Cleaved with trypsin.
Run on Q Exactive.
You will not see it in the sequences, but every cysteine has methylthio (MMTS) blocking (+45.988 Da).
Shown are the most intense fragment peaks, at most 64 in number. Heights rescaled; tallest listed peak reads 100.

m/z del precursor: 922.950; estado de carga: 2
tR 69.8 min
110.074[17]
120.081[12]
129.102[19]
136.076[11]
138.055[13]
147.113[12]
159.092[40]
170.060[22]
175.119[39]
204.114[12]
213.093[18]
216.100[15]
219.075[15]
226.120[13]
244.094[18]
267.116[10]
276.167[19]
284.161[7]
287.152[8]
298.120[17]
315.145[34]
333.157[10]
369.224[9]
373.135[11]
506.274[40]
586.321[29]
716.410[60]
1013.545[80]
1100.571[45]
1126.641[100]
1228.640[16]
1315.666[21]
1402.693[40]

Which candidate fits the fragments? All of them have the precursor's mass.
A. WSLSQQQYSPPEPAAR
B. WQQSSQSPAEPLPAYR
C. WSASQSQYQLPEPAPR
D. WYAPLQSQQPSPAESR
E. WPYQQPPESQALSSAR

Best fit: B

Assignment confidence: 99%
Ion assignments:
| m/z | ion |
|---|---|
| 136.076 | immonium Y |
| 159.092 | immonium W |
| 175.119 | y1 |
| 216.100 | internal QS |
| 287.152 | a2 |
| 298.120 | b2-NH3 |
| 315.145 | b2 |
| 506.274 | y4 |
| 716.410 | y6 |
| 1013.545 | y9 |
| 1100.571 | y10 |
| 1228.640 | y11 |
| 1315.666 | y12 |
| 1402.693 | y13 |